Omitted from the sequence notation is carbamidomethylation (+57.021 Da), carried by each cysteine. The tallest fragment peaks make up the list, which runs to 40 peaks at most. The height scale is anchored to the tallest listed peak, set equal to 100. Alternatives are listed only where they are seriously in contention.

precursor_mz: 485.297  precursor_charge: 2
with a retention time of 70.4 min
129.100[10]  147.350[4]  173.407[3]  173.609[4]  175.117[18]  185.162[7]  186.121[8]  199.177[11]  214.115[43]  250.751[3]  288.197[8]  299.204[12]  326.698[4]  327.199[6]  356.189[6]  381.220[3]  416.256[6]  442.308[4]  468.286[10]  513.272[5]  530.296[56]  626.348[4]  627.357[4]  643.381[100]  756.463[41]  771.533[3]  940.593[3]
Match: GGVIINQIR, very high
Formula: C42H76N14O12 | Monoisotopic mass: 968.5767 Da | Observed mass: 968.579 Da | Residues whose order the peaks leave open: G1-V3
Interpreted peaks:
129.100[10] [unknown]  147.350[4] [unknown]  173.407[3] [unknown]  173.609[4] [unknown]  175.117[18] [y1]  185.162[7] [unknown]  186.121[8] [a3]  199.177[11] [unknown]  214.115[43] [b3]  250.751[3] [unknown]  288.197[8] [y2]  299.204[12] [a4]  326.698[4] [unknown]  327.199[6] [b4]  356.189[6] [INQ internal]  381.220[3] [unknown]  416.256[6] [y3]  442.308[4] [unknown]  468.286[10] [unknown]  513.272[5] [y4-NH3]  530.296[56] [y4]  626.348[4] [y5-NH3]  627.357[4] [unknown]  643.381[100] [y5]  756.463[41] [y6]  771.533[3] [unknown]  940.593[3] [unknown]

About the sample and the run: Experimental condition: organism: Nicotiana benthamiana. Proteins were digested with trypsin. The peptide ions were fragmented by HCD; the mass spectrometer was Orbitrap Exploris 480.